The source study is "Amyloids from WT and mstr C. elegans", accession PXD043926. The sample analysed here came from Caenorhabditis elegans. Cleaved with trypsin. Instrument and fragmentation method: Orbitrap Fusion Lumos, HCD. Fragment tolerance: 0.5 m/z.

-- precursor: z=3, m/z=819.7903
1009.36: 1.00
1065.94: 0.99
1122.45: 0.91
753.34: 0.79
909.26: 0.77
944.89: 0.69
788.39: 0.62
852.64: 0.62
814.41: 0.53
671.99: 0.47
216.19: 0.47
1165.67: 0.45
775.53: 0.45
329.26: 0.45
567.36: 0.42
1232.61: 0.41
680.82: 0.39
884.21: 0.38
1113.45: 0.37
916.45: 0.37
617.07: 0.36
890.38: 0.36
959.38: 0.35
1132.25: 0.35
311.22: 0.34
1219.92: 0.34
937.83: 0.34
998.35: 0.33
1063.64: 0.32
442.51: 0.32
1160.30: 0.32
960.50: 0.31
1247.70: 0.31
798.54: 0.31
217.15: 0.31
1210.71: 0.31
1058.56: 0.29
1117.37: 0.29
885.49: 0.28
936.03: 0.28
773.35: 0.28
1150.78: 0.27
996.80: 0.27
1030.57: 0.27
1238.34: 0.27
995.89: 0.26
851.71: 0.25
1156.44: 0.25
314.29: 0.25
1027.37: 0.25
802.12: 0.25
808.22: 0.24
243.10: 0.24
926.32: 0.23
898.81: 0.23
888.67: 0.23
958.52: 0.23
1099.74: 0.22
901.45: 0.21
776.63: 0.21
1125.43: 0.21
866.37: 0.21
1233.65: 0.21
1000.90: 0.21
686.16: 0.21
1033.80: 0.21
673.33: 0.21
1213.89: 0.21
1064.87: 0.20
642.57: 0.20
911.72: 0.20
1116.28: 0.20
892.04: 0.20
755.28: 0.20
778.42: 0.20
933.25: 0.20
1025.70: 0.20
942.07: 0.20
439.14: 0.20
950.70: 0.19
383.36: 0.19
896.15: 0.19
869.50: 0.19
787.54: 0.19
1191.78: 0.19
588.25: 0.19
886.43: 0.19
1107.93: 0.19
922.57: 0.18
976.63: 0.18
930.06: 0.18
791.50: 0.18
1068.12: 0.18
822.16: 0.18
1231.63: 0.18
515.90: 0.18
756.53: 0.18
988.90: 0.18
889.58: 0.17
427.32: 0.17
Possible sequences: {"SKLLEALELTQGGSAAIEEKLTR": "very strong, 99%"}
Mods: none
Formula: C106H185N29O37
Precursor error: +0.2 ppm
Intensity explained: 12%
Bond coverage: 10 of 22
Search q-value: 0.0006
Source protein: Myosin-1 (myo-1, P02567)
Location: 892-914
Measured neutral mass: 2456.349 Da
Fragment assignments:
  775.53 y6
  888.67 y7
  959.38 y8
  1030.57 y9
  588.25 y11++
  1231.63 y12
  680.82 y13++
  787.54 y15++
  216.19 b2
  329.26 b3
  642.57 b12++ or b6
  776.63 y6 isotope